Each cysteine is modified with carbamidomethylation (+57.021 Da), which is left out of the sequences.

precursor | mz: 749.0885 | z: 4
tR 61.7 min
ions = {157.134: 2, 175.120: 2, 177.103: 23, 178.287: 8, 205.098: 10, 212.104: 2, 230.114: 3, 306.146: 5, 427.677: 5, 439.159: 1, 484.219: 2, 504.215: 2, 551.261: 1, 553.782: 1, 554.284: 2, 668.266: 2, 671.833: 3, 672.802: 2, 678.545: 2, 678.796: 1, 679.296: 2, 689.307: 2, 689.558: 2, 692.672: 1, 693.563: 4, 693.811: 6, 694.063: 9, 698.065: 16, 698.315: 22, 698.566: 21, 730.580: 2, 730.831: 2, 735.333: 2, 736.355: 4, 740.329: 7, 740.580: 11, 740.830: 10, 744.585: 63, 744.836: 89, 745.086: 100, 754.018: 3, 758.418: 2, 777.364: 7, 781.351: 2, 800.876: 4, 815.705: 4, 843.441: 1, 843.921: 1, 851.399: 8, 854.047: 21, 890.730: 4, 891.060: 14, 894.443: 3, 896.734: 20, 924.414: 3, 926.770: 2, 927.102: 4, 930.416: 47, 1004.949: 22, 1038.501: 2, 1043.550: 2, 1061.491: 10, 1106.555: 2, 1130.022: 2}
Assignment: GFTQDDAHIFCTEEQIRDEVN[Ammonia-loss]GCIR
Assignment confidence: fair
Observed mass: 2992.325 Da
Fragment assignments: p-NH3++++ iso1 745.086 | p-NH3++++ 744.836 | p-H2O++++ 744.585 | y23+++ 930.416 | a2 177.103 | y23++++ iso1 698.315 | y16++ 1004.949 | y23++++ iso2 698.566 | y21+++ 854.047 | y22+++ 896.734 | y23++++ 698.065 | b2 205.098 | y17++ 1061.491 | y14++ 851.399 | y19+++ 777.364 | b3 306.146 | b8-H2O++ 427.677 | y12++ 736.355 | y13++ 800.876 | y20+++ 815.705 | y11++ 671.833 | TQ internal 230.114 | y18++ 1130.022 | b9-H2O++ 484.219 | TQ-H2O internal 212.104 | y1 175.120 | y22++++ 672.802 | y9++ 551.261 | DDAH internal 439.159

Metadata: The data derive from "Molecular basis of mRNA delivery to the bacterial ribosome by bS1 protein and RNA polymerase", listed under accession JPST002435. The biological material was derived from Escherichia coli. Sample conditions: fraction: peptide SEC fraction 8. Proteins were proteolysed with trypsin. How were the spectra acquired? On Orbitrap Fusion Lumos, using HCD.